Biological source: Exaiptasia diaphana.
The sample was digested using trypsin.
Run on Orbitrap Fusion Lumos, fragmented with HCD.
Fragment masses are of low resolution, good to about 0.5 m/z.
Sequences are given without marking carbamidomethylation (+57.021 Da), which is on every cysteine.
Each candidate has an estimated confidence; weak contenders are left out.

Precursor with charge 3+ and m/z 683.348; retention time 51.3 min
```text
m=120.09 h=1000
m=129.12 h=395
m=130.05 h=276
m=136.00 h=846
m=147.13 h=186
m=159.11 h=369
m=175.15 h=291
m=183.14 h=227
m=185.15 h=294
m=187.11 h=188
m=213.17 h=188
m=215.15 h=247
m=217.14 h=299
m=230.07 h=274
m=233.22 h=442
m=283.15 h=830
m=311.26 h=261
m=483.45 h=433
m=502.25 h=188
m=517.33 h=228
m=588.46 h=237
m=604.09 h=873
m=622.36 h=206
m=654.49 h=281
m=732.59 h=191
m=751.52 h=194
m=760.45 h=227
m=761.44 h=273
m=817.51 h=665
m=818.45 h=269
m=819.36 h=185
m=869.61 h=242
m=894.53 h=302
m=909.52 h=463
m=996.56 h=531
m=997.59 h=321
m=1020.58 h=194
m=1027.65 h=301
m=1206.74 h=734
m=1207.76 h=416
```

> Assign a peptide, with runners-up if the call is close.
* FYTDVDTPLSGTYSVVKR, 99%

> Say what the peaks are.
mz,ion
175.15,y1
588.46,y5
751.52,y6
909.52,y8
996.56,y9
1206.74,y11
604.09,y11 2+
654.49,y12 2+
761.44,y14 2+
869.61,y16 2+
311.26,b2
483.45,y4-H2O
283.15,a2
120.09,imm(F)
136.00,imm(Y)
997.59,y9 isotope
1207.76,y11 isotope